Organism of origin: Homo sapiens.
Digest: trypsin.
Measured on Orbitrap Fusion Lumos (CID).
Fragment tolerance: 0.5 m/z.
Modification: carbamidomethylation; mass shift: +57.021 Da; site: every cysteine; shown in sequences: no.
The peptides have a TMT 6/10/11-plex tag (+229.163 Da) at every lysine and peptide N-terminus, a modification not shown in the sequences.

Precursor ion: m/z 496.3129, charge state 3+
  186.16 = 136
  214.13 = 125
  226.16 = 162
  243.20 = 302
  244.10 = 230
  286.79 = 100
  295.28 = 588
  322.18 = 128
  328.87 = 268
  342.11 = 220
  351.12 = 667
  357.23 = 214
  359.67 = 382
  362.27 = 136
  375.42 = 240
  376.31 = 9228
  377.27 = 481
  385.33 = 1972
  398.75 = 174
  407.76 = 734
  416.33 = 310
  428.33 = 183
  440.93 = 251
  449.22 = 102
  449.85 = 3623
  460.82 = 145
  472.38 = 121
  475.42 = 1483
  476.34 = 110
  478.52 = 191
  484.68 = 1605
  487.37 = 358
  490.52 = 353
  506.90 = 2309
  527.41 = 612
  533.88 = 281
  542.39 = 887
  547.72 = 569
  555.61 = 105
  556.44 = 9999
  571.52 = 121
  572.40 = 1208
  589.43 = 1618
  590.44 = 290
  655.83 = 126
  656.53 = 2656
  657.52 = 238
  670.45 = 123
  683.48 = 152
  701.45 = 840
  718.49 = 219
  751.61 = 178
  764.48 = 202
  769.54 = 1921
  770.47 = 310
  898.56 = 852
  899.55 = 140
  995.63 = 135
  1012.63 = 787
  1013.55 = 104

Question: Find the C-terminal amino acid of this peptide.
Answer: K, that is, lysine.

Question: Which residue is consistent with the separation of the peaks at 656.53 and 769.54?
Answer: Measured gap 113.01 versus residue mass 113.08: a match to leucine or isoleucine (L/I).

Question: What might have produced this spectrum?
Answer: VVVELENVK
Est. probability: 99%

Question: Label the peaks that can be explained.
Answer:
y3^2 295.28
b4^2 328.87
y4^2 359.67
y1 376.31
y1 iso1 377.27
b5^2 385.33
y5^2 416.33
b6-H2O^2 440.93
b6^2 449.85
y2 475.42
y2 iso1 476.34
b7^2 506.90
b3 527.41
b8^2 556.44
y3-NH3 572.40
y3 589.43
y3 iso1 590.44
b4 656.53
b4 iso1 657.52
y4-NH3 701.45
y4 718.49
b5 769.54
b5 iso1 770.47
b6 898.56
b6 iso1 899.55
b7 1012.63
b7 iso1 1013.55

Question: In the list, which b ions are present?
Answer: b3, b4, b5, b6, b7 and b8.

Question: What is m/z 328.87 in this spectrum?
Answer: The ion b4^2 gives the peak at m/z 328.87; it corresponds to the first 4 residues (VVVE), charge 2+.

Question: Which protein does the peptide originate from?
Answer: Centrosomal protein of 135 kDa (CEP135, Q66GS9), residues 1005 to 1013.